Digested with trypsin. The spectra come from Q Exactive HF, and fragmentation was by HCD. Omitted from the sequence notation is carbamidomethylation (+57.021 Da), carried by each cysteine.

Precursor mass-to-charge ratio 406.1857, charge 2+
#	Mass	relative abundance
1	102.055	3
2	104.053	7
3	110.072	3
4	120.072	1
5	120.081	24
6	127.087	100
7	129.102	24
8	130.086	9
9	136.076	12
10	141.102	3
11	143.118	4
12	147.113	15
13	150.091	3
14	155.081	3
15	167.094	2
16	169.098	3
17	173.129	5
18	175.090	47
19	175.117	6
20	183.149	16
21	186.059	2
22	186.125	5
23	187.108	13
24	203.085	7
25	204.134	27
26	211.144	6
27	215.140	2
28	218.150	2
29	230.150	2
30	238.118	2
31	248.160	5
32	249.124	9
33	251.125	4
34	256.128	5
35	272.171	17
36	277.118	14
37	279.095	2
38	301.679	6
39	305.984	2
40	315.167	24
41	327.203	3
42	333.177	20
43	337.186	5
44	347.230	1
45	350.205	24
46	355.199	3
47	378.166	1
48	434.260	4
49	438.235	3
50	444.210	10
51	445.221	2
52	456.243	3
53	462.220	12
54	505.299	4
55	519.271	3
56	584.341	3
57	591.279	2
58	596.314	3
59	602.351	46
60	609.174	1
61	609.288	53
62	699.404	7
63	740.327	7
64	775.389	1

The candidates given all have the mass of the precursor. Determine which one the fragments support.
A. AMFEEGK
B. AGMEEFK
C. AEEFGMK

Choose A, AMFEEGK.

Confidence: 0.99
Fragment matches: {"y5": 609.288, "a2": 175.090, "y2": 204.134, "y3-H2O": 315.167, "y1-H2O": 129.102, "immonium F": 120.081, "y3": 333.177, "y1": 147.113, "int(FE)": 277.118, "y2-NH3": 187.108, "y4": 462.220, "y4-H2O": 444.210, "int(FE-CO)": 249.124, "y1-NH3": 130.086, "b2": 203.085, "y6": 740.327, "immonium M": 104.053, "y2-H2O": 186.125, "immonium E": 102.055, "y5-H2O": 591.279}